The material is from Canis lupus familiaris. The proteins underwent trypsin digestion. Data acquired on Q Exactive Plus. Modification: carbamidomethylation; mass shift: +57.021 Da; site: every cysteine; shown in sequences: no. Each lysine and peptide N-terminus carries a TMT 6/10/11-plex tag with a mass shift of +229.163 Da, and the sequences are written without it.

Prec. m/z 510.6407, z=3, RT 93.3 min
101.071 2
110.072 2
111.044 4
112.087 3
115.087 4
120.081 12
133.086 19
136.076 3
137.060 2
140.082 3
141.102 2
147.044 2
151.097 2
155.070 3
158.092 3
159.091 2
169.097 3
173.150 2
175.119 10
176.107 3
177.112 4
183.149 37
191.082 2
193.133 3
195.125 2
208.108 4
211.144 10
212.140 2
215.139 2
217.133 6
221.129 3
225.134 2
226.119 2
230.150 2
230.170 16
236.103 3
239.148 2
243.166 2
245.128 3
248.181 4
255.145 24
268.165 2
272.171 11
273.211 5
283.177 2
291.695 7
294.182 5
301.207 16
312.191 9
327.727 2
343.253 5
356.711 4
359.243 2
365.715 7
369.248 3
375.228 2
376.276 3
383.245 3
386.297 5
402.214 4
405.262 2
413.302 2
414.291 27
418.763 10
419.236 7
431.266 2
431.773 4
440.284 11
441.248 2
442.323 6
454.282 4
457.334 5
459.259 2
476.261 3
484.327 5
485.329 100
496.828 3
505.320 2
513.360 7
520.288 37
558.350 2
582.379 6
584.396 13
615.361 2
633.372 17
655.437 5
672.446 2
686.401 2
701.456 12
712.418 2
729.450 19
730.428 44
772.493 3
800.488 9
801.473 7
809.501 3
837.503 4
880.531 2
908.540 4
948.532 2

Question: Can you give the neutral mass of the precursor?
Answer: It is 1528.900 Da, since (m/z − 1.00728) × 3 gives that value.

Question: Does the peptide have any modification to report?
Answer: The answer is no.

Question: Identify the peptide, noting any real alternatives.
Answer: ALAPFAPITFPR
Est. probability: 99%

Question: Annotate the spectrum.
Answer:
112.087	immonium R-NH3
120.081	immonium F
141.102	AP-CO internal
158.092	y(1)-NH3
169.097	AP internal
175.119	y(1)
183.149	PI-CO internal
211.144	PI internal
215.139	IT internal
217.133	PF-CO internal
230.170	whole tag
245.128	PF internal
255.145	y(2)-NH3
272.171	y(2)
273.211	a(1)
294.182	PIT-H2O internal
301.207	b(1)
312.191	PIT internal
356.711	y(6)-H2O++
365.715	y(6)++
386.297	a(2)
402.214	y(3)-NH3
414.291	b(2)
419.236	y(3)
457.334	a(3)
459.259	PITF internal
485.329	b(3)
520.288	y(4)
582.379	b(4)
615.361	y(11)++
633.372	y(5)
701.456	a(5)
712.418	y(6)-H2O
729.450	b(5)
730.428	y(6)
772.493	a(6)
800.488	b(6)
948.532	y(8)

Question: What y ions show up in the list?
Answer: y1, y2, y3, y4, y5, y6, y8 and y11.